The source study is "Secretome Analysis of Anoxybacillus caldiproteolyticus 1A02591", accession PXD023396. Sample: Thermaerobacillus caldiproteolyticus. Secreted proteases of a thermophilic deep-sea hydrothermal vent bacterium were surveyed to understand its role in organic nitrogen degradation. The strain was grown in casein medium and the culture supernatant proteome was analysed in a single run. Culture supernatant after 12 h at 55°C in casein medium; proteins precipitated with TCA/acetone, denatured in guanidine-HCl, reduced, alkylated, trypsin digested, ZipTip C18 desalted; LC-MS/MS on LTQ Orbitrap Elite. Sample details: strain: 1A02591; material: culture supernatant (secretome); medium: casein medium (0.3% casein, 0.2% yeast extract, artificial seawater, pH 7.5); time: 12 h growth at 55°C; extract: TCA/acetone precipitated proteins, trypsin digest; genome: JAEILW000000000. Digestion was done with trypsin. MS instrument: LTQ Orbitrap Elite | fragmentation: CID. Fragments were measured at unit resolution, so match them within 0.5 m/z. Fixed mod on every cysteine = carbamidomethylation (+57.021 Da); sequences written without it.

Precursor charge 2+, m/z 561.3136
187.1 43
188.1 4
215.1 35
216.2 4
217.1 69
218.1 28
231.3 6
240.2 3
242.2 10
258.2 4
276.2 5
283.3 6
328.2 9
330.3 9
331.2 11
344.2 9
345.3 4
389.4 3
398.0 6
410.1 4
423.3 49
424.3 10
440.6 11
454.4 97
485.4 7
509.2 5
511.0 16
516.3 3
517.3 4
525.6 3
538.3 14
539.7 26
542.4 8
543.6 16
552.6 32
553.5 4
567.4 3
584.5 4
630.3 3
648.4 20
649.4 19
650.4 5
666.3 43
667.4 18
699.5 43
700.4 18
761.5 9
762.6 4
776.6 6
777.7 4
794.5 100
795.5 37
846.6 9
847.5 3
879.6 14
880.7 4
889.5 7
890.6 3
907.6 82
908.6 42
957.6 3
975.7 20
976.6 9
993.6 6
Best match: TLIKQDFEK
Conf.: almost certain
Mods: none
Calculated mass: 1120.6128 Da
Error: -0.2 ppm
Backbone bonds with an ion: 8 of 8
Taxon: Thermaerobacillus caldiproteolyticus
Observed mass: 1120.613 Da
Stretches of unproven order: none
Fragment ions: y2 = 276.2, y3 = 423.3, y4 = 538.3, y5 = 666.3, y6 = 794.5, y7 = 907.6, y7 2+ = 454.4, y8 2+ = 511.0, b2 = 215.1, b3 = 328.2, b5 = 584.5, b6 = 699.5, b7 = 846.6, b8 = 975.7, y2-H2O = 258.2, y5-H2O = 648.4, y7-H2O = 889.5, b5-NH3 = 567.4, b8-H2O = 957.6, a2 = 187.1, precursor-H2O 2+ = 552.6, y3 iso1 = 424.3, y5 iso1 = 667.4, b6 iso1 = 700.4, y6 iso1 = 795.5, b7 iso1 = 847.5, y7 iso1 = 908.6, b8 iso1 = 976.6